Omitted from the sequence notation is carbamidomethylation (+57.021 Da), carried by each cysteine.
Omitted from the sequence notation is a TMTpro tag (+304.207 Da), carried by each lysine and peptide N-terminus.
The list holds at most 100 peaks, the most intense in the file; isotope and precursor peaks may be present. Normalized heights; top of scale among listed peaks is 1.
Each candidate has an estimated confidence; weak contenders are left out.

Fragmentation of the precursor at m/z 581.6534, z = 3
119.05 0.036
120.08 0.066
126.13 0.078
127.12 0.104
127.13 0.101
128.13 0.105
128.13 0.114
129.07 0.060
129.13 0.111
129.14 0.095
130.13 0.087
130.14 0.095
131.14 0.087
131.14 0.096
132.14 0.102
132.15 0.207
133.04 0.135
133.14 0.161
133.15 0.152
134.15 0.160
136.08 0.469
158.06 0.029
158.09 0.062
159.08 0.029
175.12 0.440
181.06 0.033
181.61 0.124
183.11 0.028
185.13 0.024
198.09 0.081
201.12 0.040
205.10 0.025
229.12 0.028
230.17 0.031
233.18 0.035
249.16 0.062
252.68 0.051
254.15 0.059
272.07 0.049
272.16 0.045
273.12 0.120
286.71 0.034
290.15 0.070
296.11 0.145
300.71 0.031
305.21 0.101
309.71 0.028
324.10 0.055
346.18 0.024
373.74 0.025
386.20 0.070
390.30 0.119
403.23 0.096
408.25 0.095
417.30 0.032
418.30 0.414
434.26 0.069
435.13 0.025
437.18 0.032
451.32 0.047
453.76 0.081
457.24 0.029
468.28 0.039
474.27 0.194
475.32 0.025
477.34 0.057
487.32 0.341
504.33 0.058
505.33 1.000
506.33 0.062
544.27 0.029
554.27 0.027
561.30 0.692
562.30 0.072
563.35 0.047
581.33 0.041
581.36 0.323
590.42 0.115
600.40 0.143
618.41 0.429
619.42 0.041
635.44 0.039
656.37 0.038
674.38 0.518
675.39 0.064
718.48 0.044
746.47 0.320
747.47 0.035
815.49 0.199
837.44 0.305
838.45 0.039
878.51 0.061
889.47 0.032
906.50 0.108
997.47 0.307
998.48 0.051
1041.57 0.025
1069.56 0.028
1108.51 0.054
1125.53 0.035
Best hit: LSIQCYLSALDR
Probability correct: 99%
Mods: only the fixed ones
Chemical formula: C70[13C]7H128N18[15N]2O23S
Calculated mass: 1741.9357 Da
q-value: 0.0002
Protein: Hydroxymethylglutaryl-CoA synthase, cytoplasmic (HMGCS1, Q01581)
Position in protein: 220-231
Organism: Homo sapiens
Precursor neutral mass: 1741.938 Da
Stretches of unproven order: none
Fragment ions:
y1 175.12
y2 290.15
y3 403.23
y4 474.27
y5 561.30
y6 674.38
y7 837.44
y8 997.47
y9 1125.53
b1 418.30
b2 505.33
b3 618.41
b4 746.47
b5 906.50
b6 1069.56
y1-NH3 158.09
y2-NH3 273.12
y3-NH3 386.20
y4-NH3 457.24
y5-NH3 544.27
y6-H2O 656.37
y9-NH3 1108.51
y9-H2O++ 554.27
b2-H2O 487.32
b3-H2O 600.40
b5-NH3 889.47
a1 390.30
a2 477.34
a3 590.42
a4 718.48
a5 878.51
a6 1041.57
int(SA) 159.08
int(SI-H2O) 183.11
int(AL) 185.13
int(SI) 201.12
int(LD) 229.12
int(LSA-H2O) 254.15
int(LSA) 272.16
int(CY-CO) 296.11
int(CY) 324.10
int(CYL) 437.18
Imm-C(cam) 133.04
Imm-Y 136.08
cleaved tag 305.21
tag reporter 126.13
tag reporter 127.12
tag reporter 127.13
tag reporter 128.13
tag reporter 128.13
tag reporter 129.13
tag reporter 129.14
tag reporter 130.13
tag reporter 130.14
tag reporter 131.14
tag reporter 131.14
tag reporter 132.14
tag reporter 132.15
tag reporter 133.14
tag reporter 133.15
tag reporter 134.15
b2 iso1 506.33
y5 iso1 562.30
b3 iso1 619.42
y6 iso1 675.39
b4 iso1 747.47
y7 iso1 838.45
y8 iso1 998.48

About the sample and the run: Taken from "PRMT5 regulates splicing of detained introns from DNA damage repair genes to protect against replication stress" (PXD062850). Derived from Homo sapiens. Conditions of this sample: material: Merkel cell carcinoma cells. The protease used was trypsin. Data were collected with HCD fragmentation on Orbitrap Eclipse.